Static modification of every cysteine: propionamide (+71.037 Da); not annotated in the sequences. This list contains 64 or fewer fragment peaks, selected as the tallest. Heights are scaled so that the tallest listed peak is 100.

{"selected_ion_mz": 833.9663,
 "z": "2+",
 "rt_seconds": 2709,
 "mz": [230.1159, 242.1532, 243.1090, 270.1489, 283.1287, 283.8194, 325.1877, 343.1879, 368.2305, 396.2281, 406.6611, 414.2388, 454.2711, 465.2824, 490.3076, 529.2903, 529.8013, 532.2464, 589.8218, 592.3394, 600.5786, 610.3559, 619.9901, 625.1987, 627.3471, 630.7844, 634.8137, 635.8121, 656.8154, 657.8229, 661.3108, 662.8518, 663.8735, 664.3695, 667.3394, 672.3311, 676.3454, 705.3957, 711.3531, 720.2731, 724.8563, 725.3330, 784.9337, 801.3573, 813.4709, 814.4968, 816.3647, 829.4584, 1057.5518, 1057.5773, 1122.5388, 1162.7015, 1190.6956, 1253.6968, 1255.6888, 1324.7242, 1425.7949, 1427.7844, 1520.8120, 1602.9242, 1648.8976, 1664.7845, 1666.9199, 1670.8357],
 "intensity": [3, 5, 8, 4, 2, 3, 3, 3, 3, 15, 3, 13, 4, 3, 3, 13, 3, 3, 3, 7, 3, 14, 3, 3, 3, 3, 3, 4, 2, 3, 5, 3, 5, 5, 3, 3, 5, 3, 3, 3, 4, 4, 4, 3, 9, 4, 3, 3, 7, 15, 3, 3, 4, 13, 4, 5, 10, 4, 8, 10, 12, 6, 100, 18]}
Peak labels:
mz,ion
813.4709,y7
1057.5773,y9 +PM(ox)
529.2903,y9++
1253.6968,y11 +PV
627.3471,y11++
1324.7242,y12 +A
1425.7949,y13 +T
242.1532,b2 +LQ
414.2388,b4 +TA
610.3559,b6 +PV
1520.8120,b14
325.1877,b3-H2O
396.2281,b4-H2O
592.3394,b6-H2O
1666.9199,precursor
Proposed peptide: LQTAPVPM(ox)PDLKNVK - fairly high
Molecular formula: C74H127N19O22S
Calculated mass: 1665.9124 Da
Observed mass: 1665.918 Da
Stretches of unproven order: L1-Q2, P5-V6, P7-M8, P9-V14

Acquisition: The sample derives from Homo sapiens. Proteins were subjected to digestion with trypsin. The peptides were measured on timsTOF Pro.